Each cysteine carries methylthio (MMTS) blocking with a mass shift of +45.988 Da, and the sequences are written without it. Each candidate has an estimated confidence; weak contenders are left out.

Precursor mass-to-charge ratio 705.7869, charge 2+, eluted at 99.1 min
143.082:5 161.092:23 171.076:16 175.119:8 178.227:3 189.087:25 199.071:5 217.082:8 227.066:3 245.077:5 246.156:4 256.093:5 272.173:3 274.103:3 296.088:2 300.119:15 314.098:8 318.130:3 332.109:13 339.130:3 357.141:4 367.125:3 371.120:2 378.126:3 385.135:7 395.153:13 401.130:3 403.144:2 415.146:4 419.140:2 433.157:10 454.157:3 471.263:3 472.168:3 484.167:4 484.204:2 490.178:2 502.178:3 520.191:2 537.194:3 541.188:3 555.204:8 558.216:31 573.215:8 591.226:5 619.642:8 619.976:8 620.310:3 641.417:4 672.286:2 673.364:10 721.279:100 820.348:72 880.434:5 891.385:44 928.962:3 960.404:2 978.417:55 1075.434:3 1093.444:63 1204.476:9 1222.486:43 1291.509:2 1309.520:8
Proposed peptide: TSEDSAVYYCAR (prob. 0.99)
Modified residues: only the fixed ones
Chemical formula: C58H87N15O22S2
Calculated monoisotopic mass: 1409.5592 Da
Intensity explained: 86%
Bond coverage: 11 of 11
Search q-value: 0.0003
Measured neutral mass: 1409.559 Da
Cleavage: one end was not made by the enzyme
Residues the ladder does not order: none
Matched peaks:
a2	161.092
b2-18	171.076
y1	175.119
b2	189.087
internal SE-18	199.071
internal SE	217.082
internal ED-18	227.066
internal ED	245.077
y2	246.156
internal DSA-18	256.093
internal DSA	274.103
b3-18	300.119
internal SED-18	314.098
b3	318.130
internal SED	332.109
y3-17	378.126
y3	395.153
internal EDSA	403.144
b4-18	415.146
internal SEDS	419.140
b4	433.157
b5-18	502.178
b5	520.191
y4-17	541.188
y4	558.216
b6-18	573.215
b6	591.226
b7-18	672.286
y5	721.279
y6	820.348
y7	891.385
y8-18	960.404
y8	978.417
y9-18	1075.434
y9	1093.444
y10-18	1204.476
y10	1222.486
y11-18	1291.509
y11	1309.520

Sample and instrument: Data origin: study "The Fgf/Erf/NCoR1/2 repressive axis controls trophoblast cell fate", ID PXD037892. Sample: Mus musculus. Sample conditions: strain: TSGFP trophoblast stem cell line; material: trophoblast stem cells; genotype: Tbl1x-3xFlag overexpression; treatment: PD0325901; dose: 3 µM; extract: anti-FLAG co-immunoprecipitation of nuclear extract, on-bead digest; method: Orbitrap Fusion Lumos. Peptides were generated by digestion with trypsin. Fragmentation | HCD.